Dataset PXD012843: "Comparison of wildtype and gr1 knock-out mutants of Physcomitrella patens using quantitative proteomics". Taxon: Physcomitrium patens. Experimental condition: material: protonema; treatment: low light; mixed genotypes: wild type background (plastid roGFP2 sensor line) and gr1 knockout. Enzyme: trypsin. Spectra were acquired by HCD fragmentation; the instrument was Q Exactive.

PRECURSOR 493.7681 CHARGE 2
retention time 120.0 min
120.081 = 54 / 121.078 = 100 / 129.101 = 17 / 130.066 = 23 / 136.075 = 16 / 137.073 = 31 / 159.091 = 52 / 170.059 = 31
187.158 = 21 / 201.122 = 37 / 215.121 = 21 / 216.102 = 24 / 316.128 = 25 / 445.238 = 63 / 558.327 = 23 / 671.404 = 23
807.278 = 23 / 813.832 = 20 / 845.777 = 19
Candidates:
1. WEILPSGGK: 90%
Precursor mass error: -1.7 ppm
Intensity explained: 33%
Backbone bonds with an ion: 3 of 8
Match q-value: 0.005
Source protein: Allyl alcohol dehydrogenase-like protein (PHYPA_018291, A0A2K1JH62)
Residues: 76-84
Precursor neutral mass: 985.522 Da
Peak annotations: y1-H2O+ = 129.101, W immonium = 159.091, b2+ = 316.128, y5+ = 445.238, y6+ = 558.327, y7+ = 671.404